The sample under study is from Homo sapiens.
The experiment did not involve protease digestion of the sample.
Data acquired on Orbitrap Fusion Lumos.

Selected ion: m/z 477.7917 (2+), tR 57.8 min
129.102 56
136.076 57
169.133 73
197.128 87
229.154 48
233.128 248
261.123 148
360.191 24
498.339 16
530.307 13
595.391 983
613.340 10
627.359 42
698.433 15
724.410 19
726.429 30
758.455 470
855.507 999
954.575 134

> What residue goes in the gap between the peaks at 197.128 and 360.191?
Difference 163.063, in line with tyrosine (Y) (residue mass 163.063).

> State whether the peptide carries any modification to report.
No, none.

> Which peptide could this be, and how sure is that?
1. VPYPRIPL, very strong, 99%

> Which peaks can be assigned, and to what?
y2+ at 229.154, y4+ at 498.339, y5+ at 595.391, y6+ at 758.455, y7+ at 855.507, b2+ at 197.128, b3+ at 360.191, b5+ at 613.340, b6+ at 726.429, a2+ at 169.133, a6+ at 698.433, prec+ at 954.575, internal PY-CO at 233.128, internal PY at 261.123, internal YPRI at 530.307, internal PYPRI at 627.359, internal PYPRIP at 724.410, immonium Y at 136.076

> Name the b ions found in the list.
b2, b3, b5 and b6.

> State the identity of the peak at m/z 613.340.
The ion observed at m/z 613.340 is b5+. It represents the first 5 residues (VPYPR), charge 1+.

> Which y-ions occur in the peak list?
y2, y4, y5, y6 and y7.